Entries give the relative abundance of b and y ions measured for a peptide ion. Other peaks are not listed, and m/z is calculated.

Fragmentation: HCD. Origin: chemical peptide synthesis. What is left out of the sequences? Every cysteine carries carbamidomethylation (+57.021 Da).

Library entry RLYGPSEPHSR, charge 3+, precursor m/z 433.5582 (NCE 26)
175.119,2 [y1]
200.109,4 [y3++]
248.635,97 [y4++]
262.151,11 [y2]
270.192,3 [b2]
294.169,3 [b5++]
313.156,2 [y5++]
337.685,4 [b6++]
399.210,20 [y3]
402.206,2 [b7++]
405.199,5 [y7++]
433.256,9 [b3]
490.277,58 [b4]
496.263,100 [y4]
519.262,2 [b9++]
571.783,2 [y10++]
625.305,8 [y5]
674.362,29 [b6]
712.337,14 [y6]
803.405,52 [b7]

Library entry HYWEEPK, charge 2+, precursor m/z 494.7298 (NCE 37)
147.113,25 [y1]
244.166,100 [y2]
301.130,69 [b2]
373.208,3 [y3]
487.209,13 [b3]
502.251,7 [y4]
616.251,21 [b4]
688.330,14 [y5]
745.294,13 [b5]
851.393,12 [y6]

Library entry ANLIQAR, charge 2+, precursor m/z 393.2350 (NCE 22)
175.119,6 [y1]
186.087,72 [b2]
246.156,11 [y2]
299.171,31 [b3]
300.695,9 [y5++]
357.716,5 [y6++]
374.215,100 [y3]
412.255,3 [b4]
487.299,89 [y4]
600.383,79 [y5]
714.426,5 [y6]

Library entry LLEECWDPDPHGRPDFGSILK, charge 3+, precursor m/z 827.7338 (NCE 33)
147.113,21 [y1]
227.175,39 [b2]
260.197,19 [y2]
356.218,8 [b3]
485.261,4 [b4]
545.306,5 [y10++]
613.836,6 [y11++]
662.362,100 [y12++]
664.403,11 [y6]
768.402,59 [y14++]
825.915,9 [y15++]
876.483,7 [y8]
918.955,11 [y16++]
998.970,7 [y17++]
1089.605,9 [y10]
1128.013,8 [y19++]
1226.664,4 [y11]
1323.717,23 [y12]
1535.797,4 [y14]